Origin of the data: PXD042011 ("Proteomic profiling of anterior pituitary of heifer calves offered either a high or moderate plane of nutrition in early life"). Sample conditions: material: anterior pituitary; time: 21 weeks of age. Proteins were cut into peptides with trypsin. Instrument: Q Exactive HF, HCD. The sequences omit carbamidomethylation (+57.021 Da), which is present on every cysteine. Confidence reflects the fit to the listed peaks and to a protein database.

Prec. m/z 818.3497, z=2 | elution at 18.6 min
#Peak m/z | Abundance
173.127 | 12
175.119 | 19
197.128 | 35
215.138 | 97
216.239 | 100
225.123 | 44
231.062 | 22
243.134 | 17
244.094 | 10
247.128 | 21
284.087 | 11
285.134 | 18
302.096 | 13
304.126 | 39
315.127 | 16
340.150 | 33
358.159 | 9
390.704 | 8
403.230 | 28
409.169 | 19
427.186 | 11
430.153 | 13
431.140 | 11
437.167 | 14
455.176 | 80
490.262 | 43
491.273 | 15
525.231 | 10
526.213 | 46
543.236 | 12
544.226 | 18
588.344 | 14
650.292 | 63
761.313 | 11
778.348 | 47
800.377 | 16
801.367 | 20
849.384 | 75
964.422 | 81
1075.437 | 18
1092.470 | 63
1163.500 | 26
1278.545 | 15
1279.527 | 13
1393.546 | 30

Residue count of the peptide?
Residue count: 14.

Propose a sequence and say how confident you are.
ELDDAQDAQCSRVE (99%)

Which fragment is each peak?
215.138 -> a2; 964.422 -> y8; 455.176 -> b4-H2O; 849.384 -> y7; 1092.470 -> y9; 650.292 -> y5; 778.348 -> y6; 526.213 -> b5-H2O; 225.123 -> b2-H2O; 490.262 -> y4; 340.150 -> b3-H2O; 1393.546 -> y12; 403.230 -> y3; 1163.500 -> y10; 231.062 -> internal-DD; 247.128 -> y2; 544.226 -> b5; 1075.437 -> y9-NH3; 243.134 -> b2; 315.127 -> internal-DAQ; 1278.545 -> y11; 302.096 -> internal-DDA; 430.153 -> internal-DDAQ; 761.313 -> y6-NH3; 244.094 -> internal-QD; 358.159 -> b3

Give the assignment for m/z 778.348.
The ion y6 accounts for m/z 778.348: the last 6 residues (QCSRVE), charge 1+.